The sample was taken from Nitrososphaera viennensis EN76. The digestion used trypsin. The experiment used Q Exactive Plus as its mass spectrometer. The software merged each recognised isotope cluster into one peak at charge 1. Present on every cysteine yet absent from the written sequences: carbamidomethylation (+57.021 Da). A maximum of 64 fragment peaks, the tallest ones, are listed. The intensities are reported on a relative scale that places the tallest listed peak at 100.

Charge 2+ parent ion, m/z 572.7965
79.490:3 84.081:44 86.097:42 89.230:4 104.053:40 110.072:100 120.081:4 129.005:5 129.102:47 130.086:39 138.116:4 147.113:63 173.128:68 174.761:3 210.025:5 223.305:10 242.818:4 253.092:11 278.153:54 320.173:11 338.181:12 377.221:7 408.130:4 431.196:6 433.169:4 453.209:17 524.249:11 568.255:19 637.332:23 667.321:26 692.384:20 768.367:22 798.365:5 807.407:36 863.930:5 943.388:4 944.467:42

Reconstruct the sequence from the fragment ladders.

Precursor neutral mass is 1143.578 Da (m/z 572.7965, charge state 2+).

Reading from the C-terminal end, the y series starts at water plus a proton (19.018):
y1 147.113: +128.095 = K
y2 278.153: +131.040 = M
y3 377.221: +99.068 = V
y(n) 692.384: +315.163 = a gap, left open
y(n) 807.407: +115.023 = D
y(n) 944.467: +137.060 = H
Gap from the last y ion to MH+: 200.12 = possibly L/I + S, or T + V

For the b series, read from the N-terminus and start from a proton (1.007):
b(n) 338.181: +337.174 = a gap, left open
b(n) 453.209: +115.028 = D
b(n) 524.249: +71.040 = A
b(n) 637.332: +113.083 = L/I
b(n) 768.367: +131.035 = M
MH+ less water exceeds the last b ion by 358.21, corresponding to a gap, left open

What the steps support is {200.12}HDALMVMK; they leave the rest open. L stands for leucine or isoleucine, which have the same mass.

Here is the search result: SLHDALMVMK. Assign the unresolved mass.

- SL: calculated 200.116, observed 200.12
Whole peptide: calculated 1143.578 Da, measured 1143.578.

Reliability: 0.99
Annotation: y(1) at 147.113, y(2) at 278.153, y(3) at 377.221, y(6) at 692.384, y(7) at 807.407, y(8) at 944.467, b(3) at 338.181, b(4) at 453.209, b(5) at 524.249, b(6) at 637.332, b(7) at 768.367, y(1)-H2O at 129.102, y(1)-NH3 at 130.086, b(3)-H2O at 320.173, a(2) at 173.128, int HD at 253.092, int DALM at 431.196, immonium K-NH3 at 84.081, immonium L/I at 86.097, immonium M at 104.053, immonium H at 110.072